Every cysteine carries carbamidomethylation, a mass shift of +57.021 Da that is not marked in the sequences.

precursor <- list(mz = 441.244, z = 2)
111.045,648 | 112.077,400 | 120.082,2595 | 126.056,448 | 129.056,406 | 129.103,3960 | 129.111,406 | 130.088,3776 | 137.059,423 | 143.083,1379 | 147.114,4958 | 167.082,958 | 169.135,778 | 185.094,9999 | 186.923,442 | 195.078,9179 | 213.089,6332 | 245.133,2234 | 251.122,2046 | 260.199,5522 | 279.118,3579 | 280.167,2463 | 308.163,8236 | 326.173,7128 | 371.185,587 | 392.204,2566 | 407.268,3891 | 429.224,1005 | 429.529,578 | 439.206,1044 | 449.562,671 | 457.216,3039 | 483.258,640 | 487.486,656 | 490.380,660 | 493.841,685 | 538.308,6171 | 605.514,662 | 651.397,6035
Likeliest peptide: [+42.0106]-STLMFLK - strong
Modifications: acetylation on the N-terminus
Chemical formula: C41H68N8O11S
Calculated monoisotopic mass: 880.4728 Da
Protein: Protein N-terminal asparagine amidohydrolase (NTAN1, Q96AB6)
Location: 270-276
Neutral mass: 880.473 Da
Marked peaks: 120.082 -> immonium F, 129.103 -> y1-H2O, 130.088 -> y1-NH3, 147.114 -> y1, 213.089 -> b2-H2O, 245.133 -> LM internal, 251.122 -> MF-CO internal, 260.199 -> y2, 279.118 -> MF internal, 326.173 -> b3-H2O, 392.204 -> LMF internal, 407.268 -> y3, 457.216 -> b4-H2O, 538.308 -> y4, 651.397 -> y5

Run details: The material is from Homo sapiens. Protease used: trypsin. Acquired with HCD fragmentation.